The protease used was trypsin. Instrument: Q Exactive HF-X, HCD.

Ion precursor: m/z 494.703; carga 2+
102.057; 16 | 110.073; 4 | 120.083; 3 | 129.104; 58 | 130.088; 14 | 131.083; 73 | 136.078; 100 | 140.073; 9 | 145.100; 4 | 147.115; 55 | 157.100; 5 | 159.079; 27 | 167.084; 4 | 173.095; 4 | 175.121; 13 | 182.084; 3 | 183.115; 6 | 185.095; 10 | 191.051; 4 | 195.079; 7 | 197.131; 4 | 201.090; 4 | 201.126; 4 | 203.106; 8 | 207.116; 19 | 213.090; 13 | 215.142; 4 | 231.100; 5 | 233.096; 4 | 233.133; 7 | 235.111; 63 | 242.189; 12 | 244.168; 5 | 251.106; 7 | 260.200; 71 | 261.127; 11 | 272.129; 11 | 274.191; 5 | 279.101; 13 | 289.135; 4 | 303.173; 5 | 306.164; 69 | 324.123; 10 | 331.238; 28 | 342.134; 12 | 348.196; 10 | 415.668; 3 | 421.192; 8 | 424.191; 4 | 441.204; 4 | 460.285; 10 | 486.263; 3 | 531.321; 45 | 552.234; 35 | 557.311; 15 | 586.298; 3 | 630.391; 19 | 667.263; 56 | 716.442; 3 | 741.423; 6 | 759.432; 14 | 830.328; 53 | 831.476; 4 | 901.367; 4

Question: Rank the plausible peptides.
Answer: SAYDMDMR (0.99)

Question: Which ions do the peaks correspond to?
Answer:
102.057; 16 n/a | 110.073; 4 n/a | 120.083; 3 n/a | 129.104; 58 n/a | 130.088; 14 n/a | 131.083; 73 a2 | 136.078; 100 Imm-Y | 140.073; 9 n/a | 145.100; 4 n/a | 147.115; 55 n/a | 157.100; 5 n/a | 159.079; 27 b2 | 167.084; 4 n/a | 173.095; 4 n/a | 175.121; 13 y1 | 182.084; 3 n/a | 183.115; 6 n/a | 185.095; 10 n/a | 191.051; 4 n/a | 195.079; 7 n/a | 197.131; 4 n/a | 201.090; 4 n/a | 201.126; 4 n/a | 203.106; 8 n/a | 207.116; 19 n/a | 213.090; 13 n/a | 215.142; 4 n/a | 231.100; 5 n/a | 233.096; 4 n/a | 233.133; 7 n/a | 235.111; 63 n/a | 242.189; 12 n/a | 244.168; 5 n/a | 251.106; 7 n/a | 260.200; 71 n/a | 261.127; 11 n/a | 272.129; 11 n/a | 274.191; 5 n/a | 279.101; 13 n/a | 289.135; 4 y2-NH3 | 303.173; 5 n/a | 306.164; 69 y2 | 324.123; 10 n/a | 331.238; 28 n/a | 342.134; 12 n/a | 348.196; 10 n/a | 415.668; 3 y6++ | 421.192; 8 y3 | 424.191; 4 n/a | 441.204; 4 n/a | 460.285; 10 n/a | 486.263; 3 n/a | 531.321; 45 n/a | 552.234; 35 y4 | 557.311; 15 n/a | 586.298; 3 n/a | 630.391; 19 n/a | 667.263; 56 y5 | 716.442; 3 n/a | 741.423; 6 n/a | 759.432; 14 n/a | 830.328; 53 y6 | 831.476; 4 n/a | 901.367; 4 y7
Likely also present: ETEVAEALK (2+, m/z 495.27): y1 147.115, b2 231.100, y2 260.200, y3 331.238, y4 460.285, y5 531.321, y6 630.391, y7 759.432